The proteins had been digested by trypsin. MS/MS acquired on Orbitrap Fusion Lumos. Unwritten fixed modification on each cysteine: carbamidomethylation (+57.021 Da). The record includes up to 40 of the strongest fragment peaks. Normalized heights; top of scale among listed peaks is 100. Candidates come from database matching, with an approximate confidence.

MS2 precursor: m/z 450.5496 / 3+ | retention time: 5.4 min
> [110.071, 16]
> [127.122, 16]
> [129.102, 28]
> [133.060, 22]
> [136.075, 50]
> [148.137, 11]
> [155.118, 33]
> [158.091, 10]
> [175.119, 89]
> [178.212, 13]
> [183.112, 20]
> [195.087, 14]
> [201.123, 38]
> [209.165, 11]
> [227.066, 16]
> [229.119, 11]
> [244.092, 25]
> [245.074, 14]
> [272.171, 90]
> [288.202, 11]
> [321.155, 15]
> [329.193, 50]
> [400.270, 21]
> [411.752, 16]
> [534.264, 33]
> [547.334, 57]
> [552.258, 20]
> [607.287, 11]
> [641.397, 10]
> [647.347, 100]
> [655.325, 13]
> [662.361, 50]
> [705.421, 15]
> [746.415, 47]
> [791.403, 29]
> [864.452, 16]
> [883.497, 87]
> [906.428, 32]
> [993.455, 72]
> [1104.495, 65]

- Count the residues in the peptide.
  Number of residues: 11.

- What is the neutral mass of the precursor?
  Computed: 1348.627 Da. Method: (m/z − 1.00728) × 3.

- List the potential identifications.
  1. LDQSDEDFKPR | 0.99

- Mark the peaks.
  175.119: y1
272.171: y2
400.270: y3
547.334: y4
662.361: y5
791.403: y6
906.428: y7
993.455: y8
229.119: b2
158.091: y1-NH3
1104.495: y9-NH3
552.258: y9-H2O^2+
201.123: a2
227.066: int(DE-H2O)
244.092: int(DQ)
245.074: int(DE)